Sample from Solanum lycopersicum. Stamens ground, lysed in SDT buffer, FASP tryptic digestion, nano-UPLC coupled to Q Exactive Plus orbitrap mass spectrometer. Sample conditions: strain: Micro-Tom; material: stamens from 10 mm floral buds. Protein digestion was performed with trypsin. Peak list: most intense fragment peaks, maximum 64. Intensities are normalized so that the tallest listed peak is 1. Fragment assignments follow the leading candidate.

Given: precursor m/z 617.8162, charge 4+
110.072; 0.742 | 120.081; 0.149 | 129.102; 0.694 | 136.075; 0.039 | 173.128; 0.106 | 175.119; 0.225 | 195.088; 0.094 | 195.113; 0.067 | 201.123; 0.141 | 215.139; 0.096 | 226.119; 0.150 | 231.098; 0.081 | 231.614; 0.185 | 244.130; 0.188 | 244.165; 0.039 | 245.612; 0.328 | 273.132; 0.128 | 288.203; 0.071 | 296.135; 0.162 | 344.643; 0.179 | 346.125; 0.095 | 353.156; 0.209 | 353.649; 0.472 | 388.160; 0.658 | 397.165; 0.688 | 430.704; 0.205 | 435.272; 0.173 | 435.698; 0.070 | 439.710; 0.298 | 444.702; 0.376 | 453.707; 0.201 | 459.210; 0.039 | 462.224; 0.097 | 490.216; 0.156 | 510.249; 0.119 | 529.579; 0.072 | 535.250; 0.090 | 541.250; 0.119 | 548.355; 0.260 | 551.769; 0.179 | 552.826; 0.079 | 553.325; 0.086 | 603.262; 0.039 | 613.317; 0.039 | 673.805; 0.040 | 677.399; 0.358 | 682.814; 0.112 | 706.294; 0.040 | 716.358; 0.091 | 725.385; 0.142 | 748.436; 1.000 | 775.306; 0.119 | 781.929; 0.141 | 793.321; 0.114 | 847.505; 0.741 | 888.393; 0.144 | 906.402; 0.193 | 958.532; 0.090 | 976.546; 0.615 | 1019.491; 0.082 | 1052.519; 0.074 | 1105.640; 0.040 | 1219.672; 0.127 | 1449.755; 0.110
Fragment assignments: {"175.119": "y1", "288.203": "y2", "435.272": "y3", "548.355": "y4", "677.399": "y5", "748.436": "y6", "847.505": "y7", "976.546": "y8", "552.826": "y9^2", "1219.672": "y10", "1449.755": "y12", "725.385": "y12^2", "781.929": "y13^2", "195.088": "b2", "353.156": "b4", "490.216": "b5", "245.612": "b5^2", "296.135": "b6^2", "706.294": "b7", "353.649": "b7^2", "793.321": "b8", "397.165": "b8^2", "906.402": "b9", "453.707": "b9^2", "1019.491": "b10", "510.249": "b10^2", "682.814": "b13^2", "541.250": "b15^3", "958.532": "y8-H2O", "344.643": "b7-H2O^2", "775.306": "b8-H2O", "388.160": "b8-H2O^2", "888.393": "b9-H2O", "444.702": "b9-H2O^2", "551.769": "b11-H2O^2", "673.805": "b13-H2O^2", "462.224": "a5", "613.317": "parent-H2O^4", "173.128": "internal SI-CO", "201.123": "internal SI", "215.139": "internal IT", "231.098": "internal TE", "244.130": "internal DK", "346.125": "internal TED", "459.210": "internal ITED", "110.072": "immonium H", "120.081": "immonium F", "553.325": "y9^2 iso1"}
Interpretation: HGSAHTDSIITEDKEVAELFLR
Certainty: 99%
Could also be: nothing close
Modifications: none
Precursor mass error: +0.6 ppm
Intensity explained: 83%
Backbone bonds with an ion: 18 of 21
Protein: Delta-1-pyrroline-5-carboxylate synthase (LOC101244293, A0A3Q7GTM3)
Position in protein: 620-641
Taxon: Solanum lycopersicum